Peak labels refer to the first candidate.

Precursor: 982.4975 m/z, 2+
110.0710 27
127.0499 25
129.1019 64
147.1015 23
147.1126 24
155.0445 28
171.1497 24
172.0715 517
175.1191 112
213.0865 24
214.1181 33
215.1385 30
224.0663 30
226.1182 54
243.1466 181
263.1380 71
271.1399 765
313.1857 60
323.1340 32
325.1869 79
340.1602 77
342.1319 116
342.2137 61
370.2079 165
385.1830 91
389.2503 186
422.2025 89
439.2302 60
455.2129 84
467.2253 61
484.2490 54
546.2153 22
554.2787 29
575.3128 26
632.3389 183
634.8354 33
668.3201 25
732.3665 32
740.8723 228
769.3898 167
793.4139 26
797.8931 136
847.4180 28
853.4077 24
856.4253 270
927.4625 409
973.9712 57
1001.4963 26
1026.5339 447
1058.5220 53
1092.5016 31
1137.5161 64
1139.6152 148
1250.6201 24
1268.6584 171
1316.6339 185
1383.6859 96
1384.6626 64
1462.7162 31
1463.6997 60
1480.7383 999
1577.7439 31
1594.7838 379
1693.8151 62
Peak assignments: 110.07: immonium H, 155.04: b2-NH3, 172.07: b2, 175.12: y1, 213.09: internal PD, 214.12: internal NV, 215.14: internal TL, 243.15: a3, 271.14: b3, 313.19: internal NVV, 342.13: internal PDE, 342.21: a4, 370.21: b4, 389.25: y3, 455.21: internal PDEI, 467.23: b5-NH3, 484.25: b5, 554.28: internal PDEIV, 575.31: y5, 632.34: y6, 634.84: y12 2+, 740.87: y14 2+, 769.39: y7, 797.89: y15 2+, 856.43: y8, 927.46: y9, 1026.53: y10, 1139.62: y11, 1268.66: y12, 1383.69: y13, 1462.72: y14-H2O, 1463.70: y14-NH3, 1480.74: y14, 1577.74: y15-NH3, 1594.78: y15
Best candidate: GNVVNPDEIVASHGADTLR
Conf.: high, 99%
Not ruled out: nothing close
Modifications: none
Molecular formula: C82H134N26O30
Theoretical neutral mass: 1962.9759 Da
Bonds covered: 15 of 18
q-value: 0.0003
From protein: Leucine--tRNA ligase (leuS, A0AAP4DHA5)
Species: Bacillus amyloliquefaciens
Measured neutral mass: 1962.980 Da

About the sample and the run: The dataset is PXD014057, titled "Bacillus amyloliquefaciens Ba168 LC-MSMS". Taxonomy: Bacillus amyloliquefaciens. Shotgun proteomic profiling of the secreted proteins of the biocontrol strain Bacillus amyloliquefaciens Ba168 to identify antimicrobial proteins active against apple blue mold (Penicillium expansum). A single culture supernatant protein sample was analysed; no comparative groups. Conditions of this sample: strain: Ba168 (CGMCC 6462); material: culture supernatant proteins; medium: inorganic nitrogen medium (glucose, ammonium sulfate); time: 72 h; extract: ammonium sulfate precipitate, tryptic digest. Protease: trypsin. Instrument for these spectra: Q Exactive.